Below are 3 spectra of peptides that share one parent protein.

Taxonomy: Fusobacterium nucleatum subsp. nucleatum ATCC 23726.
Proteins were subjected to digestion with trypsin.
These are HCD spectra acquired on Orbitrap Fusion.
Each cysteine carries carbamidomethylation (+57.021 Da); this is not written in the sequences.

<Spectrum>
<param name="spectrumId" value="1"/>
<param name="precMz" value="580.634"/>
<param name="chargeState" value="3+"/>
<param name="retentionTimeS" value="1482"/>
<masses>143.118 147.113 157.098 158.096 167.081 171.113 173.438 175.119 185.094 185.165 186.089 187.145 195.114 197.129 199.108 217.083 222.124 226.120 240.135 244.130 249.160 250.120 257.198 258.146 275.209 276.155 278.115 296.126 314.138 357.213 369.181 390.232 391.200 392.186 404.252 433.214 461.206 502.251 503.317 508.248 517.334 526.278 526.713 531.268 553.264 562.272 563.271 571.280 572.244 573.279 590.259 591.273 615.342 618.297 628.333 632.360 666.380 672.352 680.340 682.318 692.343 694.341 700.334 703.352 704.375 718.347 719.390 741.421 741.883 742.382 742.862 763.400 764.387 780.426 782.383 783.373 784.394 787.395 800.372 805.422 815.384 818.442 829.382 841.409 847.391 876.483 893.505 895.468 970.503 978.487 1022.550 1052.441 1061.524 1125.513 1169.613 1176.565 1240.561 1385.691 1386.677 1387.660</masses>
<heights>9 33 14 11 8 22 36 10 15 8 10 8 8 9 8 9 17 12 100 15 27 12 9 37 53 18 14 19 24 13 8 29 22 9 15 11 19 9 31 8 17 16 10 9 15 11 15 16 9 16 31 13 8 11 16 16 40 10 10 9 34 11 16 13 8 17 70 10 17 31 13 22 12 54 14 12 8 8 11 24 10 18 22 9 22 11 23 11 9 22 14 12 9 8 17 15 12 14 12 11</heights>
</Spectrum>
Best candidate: EKPSEFEINYIDKK
Estimated confidence: 99%
Assignments: 240.135 [b2-H2O+], 780.426 [y6+], 275.209 [y2+], 666.380 [y5+], 258.146 [b2+], 147.113 [y1+], 503.317 [y4+], 742.382 [y12++ iso1], 390.232 [y3+], 893.505 [y7+], 391.200 [int INY], 763.400 [y6-NH3+], 829.382 [b7-H2O+], 847.391 [b7+], 461.206 [int PSEF], 718.347 [b6+], 741.883 [y12++], 1169.613 [y9+], 700.334 [b6-H2O+], 571.280 [b5+], 553.264 [b5-H2O+], 1385.691 [y11+], 1022.550 [y8+], 357.213 [int IDK], 876.483 [y7-NH3+], 257.198 [y2-H2O+]

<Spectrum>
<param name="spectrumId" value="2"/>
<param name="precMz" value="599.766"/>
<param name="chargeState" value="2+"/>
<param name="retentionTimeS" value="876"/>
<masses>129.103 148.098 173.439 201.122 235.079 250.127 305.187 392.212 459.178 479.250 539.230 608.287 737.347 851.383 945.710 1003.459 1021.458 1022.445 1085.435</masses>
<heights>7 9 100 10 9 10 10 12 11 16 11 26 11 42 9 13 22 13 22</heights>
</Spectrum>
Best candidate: ISM[Oxidation]NEESSGTK
Estimated confidence: 99%
Assignments: 851.383 [y8+], 608.287 [y6+], 1085.435 [y10+], 479.250 [y5+], 392.212 [y4+], 201.122 [b2+], 305.187 [y3+], 129.103 [y1-H2O+]

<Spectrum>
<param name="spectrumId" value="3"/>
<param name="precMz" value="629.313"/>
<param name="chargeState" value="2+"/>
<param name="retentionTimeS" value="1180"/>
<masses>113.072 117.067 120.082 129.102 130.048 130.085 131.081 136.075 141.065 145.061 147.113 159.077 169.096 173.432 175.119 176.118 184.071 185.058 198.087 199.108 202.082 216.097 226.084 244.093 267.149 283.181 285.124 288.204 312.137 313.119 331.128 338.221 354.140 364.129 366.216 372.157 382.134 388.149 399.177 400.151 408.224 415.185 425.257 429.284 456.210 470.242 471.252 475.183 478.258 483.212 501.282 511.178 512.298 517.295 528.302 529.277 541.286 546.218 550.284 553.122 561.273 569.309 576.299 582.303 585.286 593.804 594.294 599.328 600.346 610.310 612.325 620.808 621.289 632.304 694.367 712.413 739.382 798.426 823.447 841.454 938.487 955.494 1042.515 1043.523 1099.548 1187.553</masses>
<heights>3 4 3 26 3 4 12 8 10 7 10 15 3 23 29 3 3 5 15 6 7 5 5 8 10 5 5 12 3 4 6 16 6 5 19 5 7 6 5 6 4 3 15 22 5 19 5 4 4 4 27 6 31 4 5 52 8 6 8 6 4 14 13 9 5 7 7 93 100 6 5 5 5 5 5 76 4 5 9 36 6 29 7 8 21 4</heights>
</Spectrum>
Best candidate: ASGSNELSSHIR
Estimated confidence: 99%
Assignments: 599.328 [y5+], 712.413 [y6+], 841.454 [y7+], 512.298 [y4+], 955.494 [y8+], 175.119 [y1+], 1099.548 [y10+], 198.087 [b3-H2O+], 425.257 [y3+], 159.077 [b2+], 131.081 [a2+], 288.204 [y2+], 141.065 [b2-H2O+], 823.447 [y7-H2O+], 582.303 [y5-NH3+], 1043.523 [y9+ iso1], 550.284 [y10++], 244.093 [int NE], 202.082 [int SN], 145.061 [int SG], 1042.515 [y9+], 593.804 [y11++], 546.218 [b6+], 388.149 [int GSNE], 400.151 [b5-NH3+], 331.128 [int SNE], 938.487 [y8-NH3+], 585.286 [y11-NH3++], 620.808 [prec-NH3++], 216.097 [b3+], 285.124 [b4-H2O+], 226.084 [int NE-H2O], 478.258 [y8++], 117.067 [int SG-CO], 184.071 [int SN-H2O]

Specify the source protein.
ATPase AAA-type core domain-containing protein (HMPREF0397_1131, D5RD46).

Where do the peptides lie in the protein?
ASGSNELSSHIR (23-34), EKPSEFEINYIDKK (98-111), ISMNEESSGTK (284-294).

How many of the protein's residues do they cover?
9% (37 of 420 residues).